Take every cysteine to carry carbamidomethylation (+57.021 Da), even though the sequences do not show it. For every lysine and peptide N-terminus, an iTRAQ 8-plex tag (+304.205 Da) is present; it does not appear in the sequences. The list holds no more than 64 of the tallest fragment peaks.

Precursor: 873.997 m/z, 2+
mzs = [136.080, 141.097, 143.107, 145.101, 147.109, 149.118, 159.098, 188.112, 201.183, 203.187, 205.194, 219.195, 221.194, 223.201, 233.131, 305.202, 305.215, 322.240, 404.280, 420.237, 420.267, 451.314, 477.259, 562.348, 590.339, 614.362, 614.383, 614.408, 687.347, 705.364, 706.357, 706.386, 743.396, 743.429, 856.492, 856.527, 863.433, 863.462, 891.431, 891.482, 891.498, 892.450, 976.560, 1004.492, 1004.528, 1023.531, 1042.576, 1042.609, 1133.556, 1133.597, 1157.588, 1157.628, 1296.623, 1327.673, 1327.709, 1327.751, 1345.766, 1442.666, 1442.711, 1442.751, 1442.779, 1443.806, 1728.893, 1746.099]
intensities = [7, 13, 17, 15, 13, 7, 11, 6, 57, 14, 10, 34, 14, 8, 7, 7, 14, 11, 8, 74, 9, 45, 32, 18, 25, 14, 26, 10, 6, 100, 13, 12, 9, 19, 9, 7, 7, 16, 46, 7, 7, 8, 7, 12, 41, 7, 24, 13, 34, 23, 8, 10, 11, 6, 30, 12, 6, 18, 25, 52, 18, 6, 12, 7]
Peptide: DGIDWIEYK
Assignment confidence: very high
Elemental formula: C67[13C]14H123N17[15N]2O23; Calculated mass: 1745.9450 Da; Matched intensity: 46%; Bonds covered: 8 of 8; Protein: Ferredoxin--NADP reductase, chloroplastic (Ahy_A01g003976, A0A445EUV7); Organism: Arachis hypogaea
Marked peaks:
* 420.24 = b1
* 451.31 = y1
* 477.26 = b2
* 562.35 = a3
* 590.34 = b3
* 614.38 = y2
* 687.35 = b4-H2O
* 705.36 = b4
* 743.43 = y3
* 856.49 = y4
* 891.43 = b5
* 1004.53 = b6
* 1042.58 = y5
* 1133.60 = b7
* 1157.63 = y6
* 1296.62 = b8
* 1327.71 = y8

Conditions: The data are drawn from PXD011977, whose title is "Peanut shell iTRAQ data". Sample: Arachis hypogaea. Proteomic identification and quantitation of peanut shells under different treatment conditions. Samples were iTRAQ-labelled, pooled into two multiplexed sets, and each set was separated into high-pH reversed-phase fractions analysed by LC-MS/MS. Recorded for this sample: run type: fraction series; material: shell; extract: high-pH reversed-phase peptide fraction; itraq channels: mixed treatment conditions. Digestion: trypsin. The instrument used was TripleTOF 5600.